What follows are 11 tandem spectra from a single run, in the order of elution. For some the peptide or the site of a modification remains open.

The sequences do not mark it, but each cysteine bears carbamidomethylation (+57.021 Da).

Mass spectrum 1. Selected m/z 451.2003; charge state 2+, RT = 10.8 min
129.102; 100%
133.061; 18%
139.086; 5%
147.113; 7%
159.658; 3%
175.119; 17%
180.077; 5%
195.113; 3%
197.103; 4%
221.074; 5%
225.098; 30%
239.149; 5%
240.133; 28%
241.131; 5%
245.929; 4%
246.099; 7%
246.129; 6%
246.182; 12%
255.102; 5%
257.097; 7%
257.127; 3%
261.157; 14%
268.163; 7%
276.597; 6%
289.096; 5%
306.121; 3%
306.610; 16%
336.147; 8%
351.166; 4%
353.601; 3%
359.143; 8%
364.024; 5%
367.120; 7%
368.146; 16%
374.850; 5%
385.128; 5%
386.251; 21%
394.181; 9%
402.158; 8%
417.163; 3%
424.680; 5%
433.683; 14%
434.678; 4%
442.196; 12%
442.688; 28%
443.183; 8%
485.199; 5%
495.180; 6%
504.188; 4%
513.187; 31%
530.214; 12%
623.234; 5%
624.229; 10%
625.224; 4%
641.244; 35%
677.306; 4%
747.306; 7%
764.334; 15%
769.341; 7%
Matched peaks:
y1	133.061
a2	197.103
b2	225.098
b4++	257.097
y2	261.157
b3-H2O	367.120
b3	385.128
parent-H2O++	442.196
parent-NH3++	442.688
b4-H2O	495.180
SCQQ internal	504.188
b4	513.187
b5-H2O	623.234
b5	641.244
y5	677.306
y6-NH3	747.306
y6	764.334
b6	769.341
Matches:
1. HSCQQKN - 98%
Monoisotopic mass: 900.3872 Da | Mass error: -1.3 ppm | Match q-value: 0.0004 | Peptide ends: one end was not made by the enzyme

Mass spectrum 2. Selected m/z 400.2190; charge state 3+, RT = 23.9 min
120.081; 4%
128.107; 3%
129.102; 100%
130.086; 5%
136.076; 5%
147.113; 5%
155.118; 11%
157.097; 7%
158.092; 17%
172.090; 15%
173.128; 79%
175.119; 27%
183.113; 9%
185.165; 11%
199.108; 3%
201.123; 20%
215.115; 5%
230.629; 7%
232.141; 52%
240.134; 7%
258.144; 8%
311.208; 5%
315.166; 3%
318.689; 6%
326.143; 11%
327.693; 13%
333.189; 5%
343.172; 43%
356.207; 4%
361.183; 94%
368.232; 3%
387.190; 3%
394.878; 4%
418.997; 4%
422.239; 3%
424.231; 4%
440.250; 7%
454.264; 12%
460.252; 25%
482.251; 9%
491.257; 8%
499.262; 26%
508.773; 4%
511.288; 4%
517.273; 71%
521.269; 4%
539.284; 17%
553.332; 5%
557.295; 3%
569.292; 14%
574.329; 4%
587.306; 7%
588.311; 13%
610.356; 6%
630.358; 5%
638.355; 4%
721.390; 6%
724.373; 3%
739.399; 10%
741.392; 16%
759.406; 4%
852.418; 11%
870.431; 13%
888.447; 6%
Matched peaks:
GV-CO internal	129.102
a2	155.118
GV internal	157.097
y1-NH3	158.092
y3-H2O++	172.090
y1	175.119
b2	183.113
y2-NH3	215.115
y4++	230.629
y2	232.141
KE-H2O internal	240.134
KE internal	258.144
b3	311.208
y3-H2O	343.172
y3	361.183
KEE internal	387.190
b4-H2O	422.239
b4	440.250
y4	460.252
y5-H2O	499.262
y9++	508.773
y5	517.273
b5	569.292
y6	630.358
b7-H2O	721.390
b7	739.399
y7-H2O	741.392
y7	759.406
y8-H2O	870.431
y8	888.447
Matches:
1. T(-18.01)VKEELGVEGR - 80%
2. TVKE(-18.01)ELGVEGR - 10%
3. other - 10%
These differ only in where the modification sits.

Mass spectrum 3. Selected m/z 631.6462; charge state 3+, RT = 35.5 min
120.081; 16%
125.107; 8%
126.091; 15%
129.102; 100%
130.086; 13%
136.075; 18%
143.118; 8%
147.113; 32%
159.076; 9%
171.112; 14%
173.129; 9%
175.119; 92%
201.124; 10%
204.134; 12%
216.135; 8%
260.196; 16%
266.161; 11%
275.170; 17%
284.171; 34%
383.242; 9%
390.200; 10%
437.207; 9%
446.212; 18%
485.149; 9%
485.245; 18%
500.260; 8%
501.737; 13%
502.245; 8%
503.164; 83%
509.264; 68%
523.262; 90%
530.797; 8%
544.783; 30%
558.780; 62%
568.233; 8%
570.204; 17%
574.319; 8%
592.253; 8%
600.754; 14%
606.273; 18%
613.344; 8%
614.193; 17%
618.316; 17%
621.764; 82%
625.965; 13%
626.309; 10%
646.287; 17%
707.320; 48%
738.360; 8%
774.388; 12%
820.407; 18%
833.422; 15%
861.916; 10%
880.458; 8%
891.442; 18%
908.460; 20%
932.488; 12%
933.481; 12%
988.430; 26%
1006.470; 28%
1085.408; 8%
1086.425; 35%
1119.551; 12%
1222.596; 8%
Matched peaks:
y1-H2O	129.102
y1-NH3	130.086
a1	143.118
y1	147.113
b1	171.112
y2	204.134
y3	275.170
y4	390.200
y6	606.273
parent-NH3+++	625.965
b5	646.287
y7	707.320
b6	774.388
y8	820.407
y16++	861.916
y9	891.442
y10	1006.470
y11	1119.551
Matches:
1. (+42.01)-KCSEVKIDAITTDDAGK - 90%
Monoisotopic mass: 1891.9197 Da | Mass error: -1.6 ppm | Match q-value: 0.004

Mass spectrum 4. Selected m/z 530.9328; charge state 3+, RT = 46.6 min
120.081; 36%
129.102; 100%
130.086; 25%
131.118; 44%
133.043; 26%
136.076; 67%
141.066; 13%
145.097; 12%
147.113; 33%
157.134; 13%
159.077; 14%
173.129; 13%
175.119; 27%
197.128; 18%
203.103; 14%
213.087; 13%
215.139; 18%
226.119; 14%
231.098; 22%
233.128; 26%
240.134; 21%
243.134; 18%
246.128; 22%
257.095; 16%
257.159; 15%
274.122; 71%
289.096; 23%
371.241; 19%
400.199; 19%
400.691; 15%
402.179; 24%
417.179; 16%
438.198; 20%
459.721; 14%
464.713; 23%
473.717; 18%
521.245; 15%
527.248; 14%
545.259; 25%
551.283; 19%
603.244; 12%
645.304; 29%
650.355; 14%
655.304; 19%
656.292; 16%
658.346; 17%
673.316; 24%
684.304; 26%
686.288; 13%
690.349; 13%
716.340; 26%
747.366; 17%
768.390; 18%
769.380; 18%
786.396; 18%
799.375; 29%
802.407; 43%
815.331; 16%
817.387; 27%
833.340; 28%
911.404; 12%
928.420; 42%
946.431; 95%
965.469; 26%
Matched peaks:
y1-H2O	129.102
y1-NH3	130.086
Y immonium	136.076
y1	147.113
b4	438.198
y4	521.245
b5	551.283
b6	650.355
y5	684.304
y12++	747.366
Matches:
1. PPQDLVEKYDQMK - 90%
Monoisotopic mass: 1589.7759 Da | Mass error: +0.4 ppm | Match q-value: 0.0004 | Protein's organism: Dicentrarchus labrax | Peptide ends: one end was not made by the enzyme

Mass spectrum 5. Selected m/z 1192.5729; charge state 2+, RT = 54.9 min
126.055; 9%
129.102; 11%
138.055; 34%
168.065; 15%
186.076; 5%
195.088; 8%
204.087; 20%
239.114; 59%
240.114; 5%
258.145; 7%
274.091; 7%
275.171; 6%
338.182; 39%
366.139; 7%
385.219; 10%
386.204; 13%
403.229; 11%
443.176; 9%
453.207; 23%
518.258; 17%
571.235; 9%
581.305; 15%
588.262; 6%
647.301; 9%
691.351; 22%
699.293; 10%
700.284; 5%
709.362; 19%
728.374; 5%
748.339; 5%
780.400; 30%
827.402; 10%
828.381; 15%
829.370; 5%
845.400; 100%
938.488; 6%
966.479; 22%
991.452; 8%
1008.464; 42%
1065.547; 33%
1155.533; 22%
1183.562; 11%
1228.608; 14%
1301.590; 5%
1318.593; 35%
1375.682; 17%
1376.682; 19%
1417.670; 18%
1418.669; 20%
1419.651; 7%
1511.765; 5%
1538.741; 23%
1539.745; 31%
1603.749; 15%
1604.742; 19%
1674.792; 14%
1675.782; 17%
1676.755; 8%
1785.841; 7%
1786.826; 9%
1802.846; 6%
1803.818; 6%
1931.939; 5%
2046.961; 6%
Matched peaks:
y1-H2O	129.102
b2	239.114
y2-NH3	258.145
y2	275.171
b3	338.182
y3-H2O	385.219
y3-NH3	386.204
y3	403.229
PTED internal	443.176
b4	453.207
y4	518.258
PTEDQ internal	571.235
b5	581.305
y5	647.301
b6-H2O	691.351
PTEDQQ internal	699.293
b6	709.362
y6	748.339
b7	780.400
y7-NH3	828.381
y13-NH3++	829.370
y7	845.400
a8	938.488
b8	966.479
y8	1008.464
b9	1065.547
y9	1155.533
parent-NH3++	1183.562
b10	1228.608
y10	1318.593
b11	1375.682
b11 13C	1376.682
y11	1417.670
y11 13C	1418.669
b12	1538.741
b12 13C	1539.745
y12	1603.749
y12 13C	1604.742
y13	1674.792
y13 13C	1675.782
y14	1802.846
Matches:
1. THVDKQAWVYFYPTEDQQK at M+1 - 99%
Monoisotopic mass: 2382.1281 Da | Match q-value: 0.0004 | Protein's organism: Dicentrarchus labrax

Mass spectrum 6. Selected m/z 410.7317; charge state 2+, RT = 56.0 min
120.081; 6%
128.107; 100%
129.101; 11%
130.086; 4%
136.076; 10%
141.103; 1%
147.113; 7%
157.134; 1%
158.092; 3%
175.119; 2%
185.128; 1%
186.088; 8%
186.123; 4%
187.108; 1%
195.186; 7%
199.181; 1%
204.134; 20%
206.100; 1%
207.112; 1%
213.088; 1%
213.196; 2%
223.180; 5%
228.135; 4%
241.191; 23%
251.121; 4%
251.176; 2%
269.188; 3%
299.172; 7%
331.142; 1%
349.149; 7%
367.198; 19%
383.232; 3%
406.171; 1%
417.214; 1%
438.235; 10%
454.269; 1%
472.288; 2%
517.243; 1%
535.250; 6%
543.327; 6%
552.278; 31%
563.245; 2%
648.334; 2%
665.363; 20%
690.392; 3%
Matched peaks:
a1	128.107
y1-H2O	129.101
y1-NH3	130.086
Y immonium	136.076
y1	147.113
NA-CO internal	158.092
NA internal	186.088
y2-H2O	186.123
y2-NH3	187.108
y2	204.134
LN internal	228.135
a2	241.191
b2-H2O	251.176
b2	269.188
LNA internal	299.172
NAY internal	349.149
y3	367.198
b3	383.232
NAYG internal	406.171
y4	438.235
b4	454.269
y5-NH3	535.250
y5	552.278
y6-NH3	648.334
y6	665.363
Matches:
1. (+42.01)-LLNAYGK - 90%
Monoisotopic mass: 819.4491 Da | Mass error: -0.3 ppm | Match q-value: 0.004 | Protein's organism: Dicentrarchus labrax

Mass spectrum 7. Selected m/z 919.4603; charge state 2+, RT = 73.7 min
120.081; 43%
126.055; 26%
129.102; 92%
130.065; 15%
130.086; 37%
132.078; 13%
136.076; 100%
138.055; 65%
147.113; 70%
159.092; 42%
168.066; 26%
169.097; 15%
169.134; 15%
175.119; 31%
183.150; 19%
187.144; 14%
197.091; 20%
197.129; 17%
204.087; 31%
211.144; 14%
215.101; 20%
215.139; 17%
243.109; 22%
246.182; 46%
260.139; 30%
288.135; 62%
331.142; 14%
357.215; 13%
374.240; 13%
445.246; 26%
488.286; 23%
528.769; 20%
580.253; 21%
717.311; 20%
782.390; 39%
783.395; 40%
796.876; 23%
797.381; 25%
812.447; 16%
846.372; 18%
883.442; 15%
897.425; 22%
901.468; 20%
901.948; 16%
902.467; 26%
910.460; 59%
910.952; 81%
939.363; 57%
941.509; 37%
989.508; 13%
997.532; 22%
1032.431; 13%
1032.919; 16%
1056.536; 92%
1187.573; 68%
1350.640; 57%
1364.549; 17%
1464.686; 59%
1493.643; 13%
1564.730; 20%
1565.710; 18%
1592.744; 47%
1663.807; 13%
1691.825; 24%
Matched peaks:
y1-H2O	129.102
y1-NH3	130.086
Y immonium	136.076
y1	147.113
TL-CO internal	187.144
b2-H2O	197.091
TL-H2O internal	197.129
b2	215.101
TL internal	215.139
NQ internal	243.109
y2	246.182
y3-NH3	357.215
y3	374.240
y4	488.286
b9++	528.769
y6	782.390
b13++	796.876
b13++ 13C	797.381
y7	897.425
parent-H2O++	910.460
parent-NH3++	910.952
b8	941.509
b9	1056.536
b10	1187.573
b11	1350.640
b12	1464.686
b13	1592.744
a14	1663.807
b14	1691.825
Matches:
1. (+42.01)-ATLSQRLEDMYNQVK - 70%
2. other - 30%

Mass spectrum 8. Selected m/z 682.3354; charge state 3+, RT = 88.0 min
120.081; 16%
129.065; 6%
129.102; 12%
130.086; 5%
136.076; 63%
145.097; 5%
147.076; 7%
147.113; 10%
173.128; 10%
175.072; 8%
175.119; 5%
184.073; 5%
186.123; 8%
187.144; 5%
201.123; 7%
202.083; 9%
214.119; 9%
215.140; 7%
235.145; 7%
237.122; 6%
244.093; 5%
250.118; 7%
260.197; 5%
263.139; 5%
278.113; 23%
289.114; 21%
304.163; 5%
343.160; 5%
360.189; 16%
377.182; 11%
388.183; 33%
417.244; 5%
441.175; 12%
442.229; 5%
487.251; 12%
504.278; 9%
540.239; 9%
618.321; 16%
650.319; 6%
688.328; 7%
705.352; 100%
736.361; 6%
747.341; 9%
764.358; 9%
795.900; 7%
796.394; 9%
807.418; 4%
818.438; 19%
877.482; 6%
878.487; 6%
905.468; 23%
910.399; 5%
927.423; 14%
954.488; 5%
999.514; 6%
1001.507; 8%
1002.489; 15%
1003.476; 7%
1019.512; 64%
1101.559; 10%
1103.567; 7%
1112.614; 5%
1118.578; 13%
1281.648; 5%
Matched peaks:
Y immonium	136.076
a2	147.076
SI-CO internal	173.128
b2	175.072
SN-H2O internal	184.073
NV-CO internal	186.123
SI internal	201.123
SN internal	202.083
NV internal	214.119
VY-CO internal	235.145
YN-CO internal	250.118
VY internal	263.139
YN internal	278.113
b3	289.114
y2	304.163
a4	360.189
VYN internal	377.182
b4	388.183
y3	417.244
YNY internal	441.175
b5	487.251
y4	504.278
y5	618.321
b6	650.319
y6-NH3	688.328
y6	705.352
a7	736.361
b7	764.358
y7	818.438
y8	905.468
b8-NH3	910.399
b8	927.423
y9-H2O	1001.507
y9-NH3	1002.489
y9	1019.512
y10-NH3	1101.559
y10	1118.578
y11	1281.648
Matches:
1. SSNVVYNYVNSISNSLRE - 99%
Monoisotopic mass: 2043.9861 Da | Mass error: -0.9 ppm | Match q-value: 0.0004 | Protein's organism: Dicentrarchus labrax | Peptide ends: one end was not made by the enzyme

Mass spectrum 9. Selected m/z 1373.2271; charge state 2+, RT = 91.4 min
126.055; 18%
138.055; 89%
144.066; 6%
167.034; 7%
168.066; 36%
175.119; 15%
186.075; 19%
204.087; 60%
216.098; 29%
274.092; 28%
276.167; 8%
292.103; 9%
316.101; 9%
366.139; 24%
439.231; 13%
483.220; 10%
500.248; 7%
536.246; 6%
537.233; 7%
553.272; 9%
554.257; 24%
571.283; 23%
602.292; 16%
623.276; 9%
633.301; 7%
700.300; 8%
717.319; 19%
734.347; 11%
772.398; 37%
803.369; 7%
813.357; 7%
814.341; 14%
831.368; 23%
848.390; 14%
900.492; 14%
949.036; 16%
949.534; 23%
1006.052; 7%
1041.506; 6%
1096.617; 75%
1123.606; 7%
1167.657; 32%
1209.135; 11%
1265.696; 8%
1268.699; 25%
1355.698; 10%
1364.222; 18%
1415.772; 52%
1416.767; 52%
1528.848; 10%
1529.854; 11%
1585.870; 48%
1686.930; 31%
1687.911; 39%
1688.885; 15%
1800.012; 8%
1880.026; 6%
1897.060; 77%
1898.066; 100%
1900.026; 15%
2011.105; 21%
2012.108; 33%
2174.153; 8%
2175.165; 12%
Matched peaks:
y1	175.119
b2	216.098
y2	276.167
y3	439.231
b5-NH3	483.220
b5	500.248
b6-H2O	553.272
b6-NH3	554.257
b6	571.283
y4	602.292
b7-NH3	717.319
b7	734.347
y6	772.398
b8-NH3	831.368
b8	848.390
y7	900.492
y17++	949.036
y17++ 13C	949.534
y18++	1006.052
b10-NH3	1041.506
y9	1096.617
y10	1167.657
y11	1268.699
parent-NH3++	1364.222
y12	1415.772
y12 13C	1416.767
y13	1528.848
y13 13C	1529.854
y14	1585.870
y15	1686.930
y16	1800.012
y17-NH3	1880.026
y17	1897.060
y17 13C	1898.066
y18	2011.105
y18 13C	2012.108
y19	2174.153
y19 13C	2175.165
Matches:
1. TNIGNAYNPLTGIFTAPVKGLYYTR at M+1 - 99%
Monoisotopic mass: 2743.4334 Da | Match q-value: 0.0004 | Protein's organism: Dicentrarchus labrax

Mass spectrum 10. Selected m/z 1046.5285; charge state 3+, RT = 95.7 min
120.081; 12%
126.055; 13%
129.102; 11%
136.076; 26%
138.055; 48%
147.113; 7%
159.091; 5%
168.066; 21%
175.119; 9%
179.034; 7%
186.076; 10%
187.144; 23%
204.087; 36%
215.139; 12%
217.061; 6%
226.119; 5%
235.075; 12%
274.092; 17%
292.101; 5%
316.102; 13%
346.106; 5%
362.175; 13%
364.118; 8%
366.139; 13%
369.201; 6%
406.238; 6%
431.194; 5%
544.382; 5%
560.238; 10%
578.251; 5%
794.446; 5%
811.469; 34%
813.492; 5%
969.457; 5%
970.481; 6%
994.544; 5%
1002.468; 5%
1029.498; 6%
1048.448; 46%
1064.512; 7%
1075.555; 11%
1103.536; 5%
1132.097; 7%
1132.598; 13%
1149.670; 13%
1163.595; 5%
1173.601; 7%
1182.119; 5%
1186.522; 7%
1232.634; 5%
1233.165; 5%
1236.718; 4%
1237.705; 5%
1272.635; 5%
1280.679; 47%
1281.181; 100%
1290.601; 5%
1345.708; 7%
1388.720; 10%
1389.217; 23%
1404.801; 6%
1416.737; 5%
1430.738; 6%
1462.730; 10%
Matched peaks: none
Matches: no peptide assigned

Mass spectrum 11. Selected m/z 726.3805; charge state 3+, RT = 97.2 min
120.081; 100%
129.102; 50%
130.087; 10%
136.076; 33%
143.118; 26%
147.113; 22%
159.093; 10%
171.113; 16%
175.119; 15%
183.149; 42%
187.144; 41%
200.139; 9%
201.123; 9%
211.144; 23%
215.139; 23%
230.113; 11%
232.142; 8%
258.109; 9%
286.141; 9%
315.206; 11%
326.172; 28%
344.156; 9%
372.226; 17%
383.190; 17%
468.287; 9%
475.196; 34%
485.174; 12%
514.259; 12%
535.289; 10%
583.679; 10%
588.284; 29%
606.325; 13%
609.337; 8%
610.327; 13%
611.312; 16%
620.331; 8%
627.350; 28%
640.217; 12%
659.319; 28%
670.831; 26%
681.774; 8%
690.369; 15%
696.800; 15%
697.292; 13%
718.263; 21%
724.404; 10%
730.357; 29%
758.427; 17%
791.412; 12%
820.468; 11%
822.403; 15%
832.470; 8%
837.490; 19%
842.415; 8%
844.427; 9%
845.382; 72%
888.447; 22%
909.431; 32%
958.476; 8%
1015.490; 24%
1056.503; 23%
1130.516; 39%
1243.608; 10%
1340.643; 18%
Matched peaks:
y1-H2O	129.102
y1-NH3	130.087
a2	143.118
y1	147.113
b2	171.113
LP-CO internal	183.149
y2-H2O	200.139
y2-NH3	201.123
LP internal	211.144
TQ internal	230.113
DAA internal	258.109
LDG internal	286.141
PLD internal	326.172
TQN internal	344.156
b4-NH3	383.190
y4	475.196
b5	514.259
y5	588.284
b6-H2O	609.337
b6-NH3	610.327
b6	627.350
y6	659.319
y13++	670.831
b7	724.404
y7	730.357
b8-NH3	820.468
b8	837.490
y8	845.382
y9	958.476
y10	1015.490
y11	1130.516
y12	1243.608
y13	1340.643
Matches:
1. AVTQNLPLPLDGIDAALCN(-17.03)AK - 70%
2. other - 30%

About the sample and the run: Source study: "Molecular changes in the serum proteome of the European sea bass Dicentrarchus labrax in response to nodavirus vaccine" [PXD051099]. The origin of the sample is Dicentrarchus labrax. The study characterises the serum proteome of European sea bass by shotgun proteomics and compares serum from fish vaccinated against red-spotted grouper nervous necrosis nodavirus (RGNNV) with serum from unvaccinated fish. Sample details: material: blood serum. Proteolysis was carried out with trypsin. Instrument used: Orbitrap Exploris 480.